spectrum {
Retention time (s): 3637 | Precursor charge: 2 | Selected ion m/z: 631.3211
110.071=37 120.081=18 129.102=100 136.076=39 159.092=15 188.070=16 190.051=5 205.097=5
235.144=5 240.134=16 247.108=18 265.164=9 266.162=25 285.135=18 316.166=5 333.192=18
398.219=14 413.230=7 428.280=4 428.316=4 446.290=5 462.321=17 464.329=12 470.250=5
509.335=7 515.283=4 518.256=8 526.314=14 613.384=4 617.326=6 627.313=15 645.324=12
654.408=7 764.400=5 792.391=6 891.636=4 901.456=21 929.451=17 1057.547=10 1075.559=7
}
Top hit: [Gln->pyro-Glu]-QYEKLFHKW
Match confidence: 99%
Modified residues: cyclisation to pyroglutamate on the N-terminus
Elemental formula: C63H84N14O14
Precursor mass error: -1.2 ppm
Matched intensity: 51%
Cleavages seen: 4 of 8
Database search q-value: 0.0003
Fragment annotation:
205.097 → y1
333.192 → y2
470.250 → y3
645.324 → b5
792.391 → b6
929.451 → b7
1057.547 → b8
316.166 → y2-NH3
627.313 → b5-H2O
247.108 → a2
617.326 → a5
764.400 → a6
901.456 → a7
398.219 → int LFH
413.230 → int FHK
526.314 → int KLFH
110.071 → imm. H
120.081 → imm. F
136.076 → imm. Y
159.092 → imm. W

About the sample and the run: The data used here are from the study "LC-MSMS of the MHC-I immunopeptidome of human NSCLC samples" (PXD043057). The sample is from Homo sapiens. Recorded for this sample: material: lung tumor tissue; clinical group: non-small cell lung carcinoma; extract: MHC class I immunoprecipitation (W6/32), eluted peptides. No enzymatic digestion preceded the measurement of these peptides. Instrument = orbitrap.